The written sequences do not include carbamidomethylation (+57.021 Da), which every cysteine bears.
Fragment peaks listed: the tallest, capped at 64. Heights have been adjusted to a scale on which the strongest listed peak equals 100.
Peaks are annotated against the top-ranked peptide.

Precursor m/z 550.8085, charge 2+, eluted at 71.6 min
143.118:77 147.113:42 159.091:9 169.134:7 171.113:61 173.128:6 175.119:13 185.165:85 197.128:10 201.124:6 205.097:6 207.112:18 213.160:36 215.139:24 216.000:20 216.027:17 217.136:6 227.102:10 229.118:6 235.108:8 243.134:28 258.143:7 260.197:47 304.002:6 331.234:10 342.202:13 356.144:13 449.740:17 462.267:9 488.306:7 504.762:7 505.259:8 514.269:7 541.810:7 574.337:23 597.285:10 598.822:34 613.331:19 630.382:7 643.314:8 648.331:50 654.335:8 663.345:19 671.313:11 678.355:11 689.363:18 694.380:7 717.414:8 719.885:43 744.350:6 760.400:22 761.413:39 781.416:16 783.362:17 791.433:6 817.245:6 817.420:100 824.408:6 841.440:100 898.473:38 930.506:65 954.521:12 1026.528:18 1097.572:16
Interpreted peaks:
m/z 147.113: y1 +K
m/z 930.506: y7
m/z 171.113: b2 +GI
m/z 678.355: b6
m/z 791.433: b7 +L
m/z 143.118: a2
m/z 541.810: parent-H2O++
Hits: {"GIEIQHLYK": "35%", "GIIEQHLYK": "10%", "SFSRLSYLK": "5%", "anything else": "50%"}
Observed mass: 1099.602 Da
Further peaks fit a co-eluting peptide: LVLEVAQHLGESTVR, 3+, precursor 550.98. Ions: y1 175.119, b2 213.160, y4 462.267, y6 648.331, y7 761.413, y8 898.473, y9 1026.528, y10 1097.572

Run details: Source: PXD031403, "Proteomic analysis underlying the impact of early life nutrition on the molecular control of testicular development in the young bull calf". The sample was obtained from Bos taurus. Sample details: material: testes parenchyma. The sample was digested using trypsin. The fragmentation method was HCD, and the measurements were made on Q Exactive.